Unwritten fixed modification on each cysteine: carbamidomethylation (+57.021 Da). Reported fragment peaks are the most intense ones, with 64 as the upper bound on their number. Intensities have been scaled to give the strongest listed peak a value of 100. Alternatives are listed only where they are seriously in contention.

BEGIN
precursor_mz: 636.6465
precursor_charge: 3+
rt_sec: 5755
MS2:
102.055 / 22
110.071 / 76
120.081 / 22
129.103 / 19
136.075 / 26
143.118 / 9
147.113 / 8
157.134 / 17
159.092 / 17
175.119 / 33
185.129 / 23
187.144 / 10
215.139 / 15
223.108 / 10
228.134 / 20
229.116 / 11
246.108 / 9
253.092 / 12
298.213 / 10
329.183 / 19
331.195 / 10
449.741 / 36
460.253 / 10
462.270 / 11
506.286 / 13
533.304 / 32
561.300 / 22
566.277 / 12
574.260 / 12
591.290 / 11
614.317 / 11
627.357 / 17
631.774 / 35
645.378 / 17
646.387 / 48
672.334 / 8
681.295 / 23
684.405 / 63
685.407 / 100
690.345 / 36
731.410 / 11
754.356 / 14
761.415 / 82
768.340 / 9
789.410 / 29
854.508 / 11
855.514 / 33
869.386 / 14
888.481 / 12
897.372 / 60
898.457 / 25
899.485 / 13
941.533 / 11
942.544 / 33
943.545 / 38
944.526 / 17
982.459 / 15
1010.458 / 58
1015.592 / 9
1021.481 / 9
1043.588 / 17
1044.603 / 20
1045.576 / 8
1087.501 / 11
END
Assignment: RFFDDSELHDLASSIR
Match confidence: 0.99
Modifications: none
Monoisotopic mass: 1906.9173 Da
Precursor mass error: +0.2 ppm
Explained intensity: 46%
Cleavages seen: 10 of 15
Precursor neutral mass: 1906.918 Da
Fragment matches: 102.055 [Imm-E] | 110.071 [Imm-H] | 120.081 [Imm-F] | 157.134 [internal LA-CO] | 175.119 [y1] | 185.129 [internal LA] | 229.116 [internal DL] | 246.108 [internal ASS] | 253.092 [internal HD] | 449.741 [y8++] | 462.270 [y4] | 506.286 [y9++] | 533.304 [y5] | 566.277 [b4] | 574.260 [b9++] | 614.317 [y11++] | 631.774 [b10++] | 646.387 [y6] | 681.295 [b5] | 761.415 [y7] | 768.340 [b6] | 897.372 [b7] | 982.459 [a8] | 1010.458 [b8]
Likely also present: GGITSGIPADLIR [z=2] - 228.134 [b3] | 329.183 [b4] | 684.405 [y6] | 854.508 [y8]

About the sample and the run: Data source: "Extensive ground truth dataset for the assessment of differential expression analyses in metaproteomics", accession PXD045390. Cleaved with trypsin. Fragmentation by HCD; spectra measured on Orbitrap Exploris 480.